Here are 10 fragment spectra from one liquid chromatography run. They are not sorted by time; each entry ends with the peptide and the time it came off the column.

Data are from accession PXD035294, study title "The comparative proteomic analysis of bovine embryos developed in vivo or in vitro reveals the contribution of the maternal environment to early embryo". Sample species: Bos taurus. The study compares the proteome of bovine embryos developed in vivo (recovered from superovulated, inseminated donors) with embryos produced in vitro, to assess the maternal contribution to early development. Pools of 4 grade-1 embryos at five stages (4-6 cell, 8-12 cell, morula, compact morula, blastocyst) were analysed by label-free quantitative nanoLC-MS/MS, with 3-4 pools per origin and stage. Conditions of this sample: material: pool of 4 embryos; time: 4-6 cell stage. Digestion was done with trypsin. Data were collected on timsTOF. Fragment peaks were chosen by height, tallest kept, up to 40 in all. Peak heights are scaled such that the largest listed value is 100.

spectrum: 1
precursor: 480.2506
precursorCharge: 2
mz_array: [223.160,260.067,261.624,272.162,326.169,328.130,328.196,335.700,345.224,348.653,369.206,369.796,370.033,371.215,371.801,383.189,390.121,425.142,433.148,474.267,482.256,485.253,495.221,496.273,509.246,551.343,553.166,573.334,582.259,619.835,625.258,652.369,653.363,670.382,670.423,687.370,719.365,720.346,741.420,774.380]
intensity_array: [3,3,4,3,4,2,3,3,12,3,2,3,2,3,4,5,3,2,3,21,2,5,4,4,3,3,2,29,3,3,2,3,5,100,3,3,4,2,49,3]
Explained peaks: 345.224 = y3 +GLR; 474.267 = y4 +E; 573.334 = y5 +V; 670.382 = y6 +P; 335.700 = y6²⁺; 741.420 = y7 +A; 371.215 = y7²⁺; 328.196 = y3-NH3; 652.369 = y6-H2O; 653.363 = y6-NH3; 326.169 = int. PVE; 383.189 = int. PVEG; 496.273 = int. PVEGL
Potential peptides:
* SMAPVEGLR (0.99)
Eluted at 30.0 min

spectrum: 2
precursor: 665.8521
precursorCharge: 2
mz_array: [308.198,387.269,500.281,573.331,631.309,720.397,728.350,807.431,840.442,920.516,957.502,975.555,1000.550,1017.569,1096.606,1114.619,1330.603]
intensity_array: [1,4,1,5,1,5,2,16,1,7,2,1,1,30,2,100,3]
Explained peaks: 387.269 = y3 +LVR; 573.331 = y5 +AD; 720.397 = y6 +F; 807.431 = y7 +S; 920.516 = y8 +L; 1017.569 = y9 +P; 1114.619 = y10 +P; 1000.550 = y9-NH3; 500.281 = y9-H2O²⁺; 1096.606 = y10-H2O; 631.309 = int. PLSFAD
Potential peptides:
* TDPPLSFADLVR (0.99)
Eluted at 77.9 min

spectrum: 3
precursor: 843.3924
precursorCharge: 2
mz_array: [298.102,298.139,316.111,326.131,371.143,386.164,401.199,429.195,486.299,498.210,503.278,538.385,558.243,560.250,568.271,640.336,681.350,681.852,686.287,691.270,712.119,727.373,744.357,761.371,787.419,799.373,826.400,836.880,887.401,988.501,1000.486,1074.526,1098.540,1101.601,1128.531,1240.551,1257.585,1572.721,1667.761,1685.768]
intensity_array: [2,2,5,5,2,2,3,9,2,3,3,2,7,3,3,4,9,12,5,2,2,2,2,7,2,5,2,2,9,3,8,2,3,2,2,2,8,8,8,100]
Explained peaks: 503.278 = y4; 640.336 = y5 +H; 727.373 = y6 +S; 887.401 = y7 +C(+57.02); 1000.486 = y8 +L; 1128.531 = y9 +Q; 1257.585 = y10 +E; 1572.721 = y13 +SDL; 316.111 = b3 +(+42.01)-ASD; 429.195 = b4 +L; 558.243 = b5 +E; 686.287 = b6 +Q; 799.373 = b7 +L; 1240.551 = y10-NH3; 298.102 = b3-H2O; 401.199 = a4; 1685.768 = prec; 498.210 = int. LC(+57.02)SH
Potential peptides:
* (+42.01)-ASDLEQLC(+57.02)SHINEK (0.99)
Eluted at 62.2 min

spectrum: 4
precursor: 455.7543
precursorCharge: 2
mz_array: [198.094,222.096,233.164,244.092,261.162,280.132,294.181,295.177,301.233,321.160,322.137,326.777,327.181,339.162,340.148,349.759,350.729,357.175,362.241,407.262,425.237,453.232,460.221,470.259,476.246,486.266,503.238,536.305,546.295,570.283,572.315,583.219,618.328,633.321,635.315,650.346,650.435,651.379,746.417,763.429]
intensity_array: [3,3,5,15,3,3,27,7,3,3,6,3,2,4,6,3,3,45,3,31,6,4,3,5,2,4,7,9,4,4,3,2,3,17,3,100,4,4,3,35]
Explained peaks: 294.181 = y2 +FK; 407.262 = y3 +I; 536.305 = y4 +E; 650.346 = y5 +N; 763.429 = y6 +I; 633.321 = y5-NH3; 233.164 = a2; 244.092 = int. NE; 339.162 = int. INE-H2O; 357.175 = int. INE; 470.259 = int. INEI
Potential peptides:
* FINEIFK (0.99)
Eluted at 53.2 min

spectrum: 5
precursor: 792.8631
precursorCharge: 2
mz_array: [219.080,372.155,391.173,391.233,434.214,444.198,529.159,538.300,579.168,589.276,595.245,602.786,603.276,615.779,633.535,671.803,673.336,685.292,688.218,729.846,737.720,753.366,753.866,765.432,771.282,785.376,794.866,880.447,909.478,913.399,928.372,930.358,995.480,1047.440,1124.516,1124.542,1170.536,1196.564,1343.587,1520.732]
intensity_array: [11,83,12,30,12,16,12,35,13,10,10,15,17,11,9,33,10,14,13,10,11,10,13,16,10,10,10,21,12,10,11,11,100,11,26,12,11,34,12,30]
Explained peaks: 391.233 = y3 +LMK; 538.300 = y4 +F; 765.432 = y6 +QV; 880.447 = y7 +D; 995.480 = y8 +D; 1124.542 = y9 +E; 671.803 = y11²⁺ +M(+15.99)A; 1047.440 = b9; 589.276 = y10-H2O²⁺; 372.155 = b3-H2O; 930.358 = b8-H2O; 219.080 = int. M(+15.99)A
Potential peptides:
* EIM(+15.99)AEDDQVFLMK (0.99)
Eluted at 61.6 min

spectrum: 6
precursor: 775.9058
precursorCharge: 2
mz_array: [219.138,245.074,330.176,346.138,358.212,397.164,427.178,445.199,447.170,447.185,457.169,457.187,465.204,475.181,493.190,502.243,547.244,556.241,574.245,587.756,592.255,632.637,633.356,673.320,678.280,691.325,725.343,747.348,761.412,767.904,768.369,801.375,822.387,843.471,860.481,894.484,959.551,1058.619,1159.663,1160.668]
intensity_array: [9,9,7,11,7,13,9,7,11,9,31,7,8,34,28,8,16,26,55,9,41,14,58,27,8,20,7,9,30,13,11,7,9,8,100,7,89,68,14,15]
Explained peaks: 633.356 = y5; 761.412 = y6 +Q; 860.481 = y7 +V; 959.551 = y8 +V; 1058.619 = y9 +V; 1159.663 = y10 +T; 245.074 = b2 +ED; 493.190 = b4 +FT; 592.255 = b5 +V; 691.325 = b6 +V; 475.181 = b4-H2O; 574.245 = b5-H2O; 673.320 = b6-H2O; 358.212 = int. PFL; 1160.668 = y10 isotope
Potential peptides:
* EDFTVVVQPFLEK (0.99)
Eluted at 82.4 min

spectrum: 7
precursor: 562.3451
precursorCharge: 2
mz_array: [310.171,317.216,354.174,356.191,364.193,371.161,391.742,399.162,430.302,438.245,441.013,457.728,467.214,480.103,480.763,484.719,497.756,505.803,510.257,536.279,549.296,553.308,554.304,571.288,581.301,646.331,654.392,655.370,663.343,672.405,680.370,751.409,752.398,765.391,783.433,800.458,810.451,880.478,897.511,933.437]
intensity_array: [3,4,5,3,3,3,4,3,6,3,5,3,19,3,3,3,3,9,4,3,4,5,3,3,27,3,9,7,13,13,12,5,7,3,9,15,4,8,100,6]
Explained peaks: 317.216 = y3 +VAK; 430.302 = y4 +L; 672.405 = y6 +QN; 800.458 = y7 +Q; 897.511 = y8 +P; 505.803 = y9²⁺ +L; 655.370 = y6-NH3; 783.433 = y7-NH3; 880.478 = y8-NH3; 354.174 = int. PQQ; 356.191 = int. QNL; 581.301 = int. PQQNL; 680.370 = int. PQQNLV
Potential peptides:
* ILPQQNLVAK (0.99)
Eluted at 34.0 min

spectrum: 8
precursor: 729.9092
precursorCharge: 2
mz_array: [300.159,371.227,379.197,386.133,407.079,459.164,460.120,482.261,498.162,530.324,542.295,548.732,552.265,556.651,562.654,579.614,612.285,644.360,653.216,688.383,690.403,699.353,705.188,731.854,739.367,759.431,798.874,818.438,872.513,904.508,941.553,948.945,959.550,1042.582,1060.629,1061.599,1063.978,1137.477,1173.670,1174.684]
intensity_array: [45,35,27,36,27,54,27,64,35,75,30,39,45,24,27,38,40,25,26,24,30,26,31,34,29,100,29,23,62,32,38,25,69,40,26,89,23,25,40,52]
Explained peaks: 530.324 = y4; 759.431 = y6 +TQ; 872.513 = y7 +L; 959.550 = y8 +S; 1173.670 = y10 +LT; 1042.582 = b10; 941.553 = y8-H2O; 482.261 = b5-H2O; 1174.684 = y10 isotope
Potential peptides:
* VGELTSLTQIELR (0.99)
Eluted at 72.2 min

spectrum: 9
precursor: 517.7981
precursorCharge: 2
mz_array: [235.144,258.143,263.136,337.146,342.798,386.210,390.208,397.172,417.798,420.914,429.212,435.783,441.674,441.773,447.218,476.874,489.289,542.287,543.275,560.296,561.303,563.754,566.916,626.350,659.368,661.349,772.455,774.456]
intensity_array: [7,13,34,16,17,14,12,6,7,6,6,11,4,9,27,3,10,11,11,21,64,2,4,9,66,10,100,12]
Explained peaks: 447.218 = y4; 560.296 = y5 +L; 659.368 = y6 +V; 772.455 = y7 +L; 263.136 = b2 +VY; 258.143 = y2-NH3; 429.212 = y4-H2O; 542.287 = y5-H2O; 543.275 = y5-NH3; 235.144 = a2
Potential peptides:
* VYLVLGDQK (0.99)
Eluted at 42.7 min

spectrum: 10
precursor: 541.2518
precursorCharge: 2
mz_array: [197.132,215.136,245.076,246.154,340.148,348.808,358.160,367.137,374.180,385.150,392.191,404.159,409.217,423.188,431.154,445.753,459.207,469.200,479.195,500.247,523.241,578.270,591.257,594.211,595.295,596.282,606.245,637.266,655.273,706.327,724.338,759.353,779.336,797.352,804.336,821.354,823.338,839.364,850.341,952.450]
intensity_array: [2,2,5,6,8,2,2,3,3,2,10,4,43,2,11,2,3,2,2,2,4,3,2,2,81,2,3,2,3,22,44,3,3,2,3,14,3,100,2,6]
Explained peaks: 246.154 = y2 +AR; 409.217 = y3 +Y; 595.295 = y4 +W; 724.338 = y5 +E; 839.364 = y6 +D; 952.450 = y7 +L; 358.160 = b3 +ELD; 392.191 = y3-NH3; 578.270 = y4-NH3; 706.327 = y5-H2O; 821.354 = y6-H2O; 340.148 = b3-H2O; 655.273 = b5-H2O; 215.136 = a2; 245.076 = int. DE; 431.154 = int. DEW
Potential peptides:
* ELDEWYAR (0.99)
Eluted at 41.9 min